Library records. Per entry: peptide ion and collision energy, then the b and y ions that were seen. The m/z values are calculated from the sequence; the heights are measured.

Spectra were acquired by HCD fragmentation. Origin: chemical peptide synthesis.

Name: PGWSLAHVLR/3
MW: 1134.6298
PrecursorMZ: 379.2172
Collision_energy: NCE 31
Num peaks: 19
155.081 12 b2
175.119 33 y1
262.669 46 y4++
288.203 28 y2
298.187 19 y5++
341.161 7 b3
354.729 8 y6++
375.190 4 b7++
387.271 54 y3
398.245 22 y7++
428.193 13 b4
491.285 3 y8++
519.796 6 y9++
524.330 59 y4
541.277 2 b5
595.367 72 y5
612.314 4 b6
708.452 35 y6
795.484 100 y7

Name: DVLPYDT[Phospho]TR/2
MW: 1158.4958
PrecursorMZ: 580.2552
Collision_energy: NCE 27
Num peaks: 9
175.119 3 y1
215.103 71 b2
276.167 13 y2
328.187 13 b3
416.665 77 y6++
473.208 28 y7++
572.208 4 y4
832.324 100 y6
945.408 9 y7

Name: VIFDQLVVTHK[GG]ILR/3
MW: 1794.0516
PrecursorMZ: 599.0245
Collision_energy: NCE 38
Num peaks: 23
175.119 16 y1
213.160 30 b2
288.203 7 y2
390.746 10 y5++
401.287 11 y3
441.269 12 y6++
475.255 2 b4
490.804 10 y7++
540.338 14 y8++
596.880 13 y9++
603.314 8 b5
643.425 23 y4
660.909 5 y10++
718.423 12 y11++
780.484 32 y5
791.957 16 y12++
848.499 2 y13++
881.532 77 y6
980.600 100 y7
1079.668 63 y8
1192.752 21 y9
1320.811 4 y10
1435.838 3 y11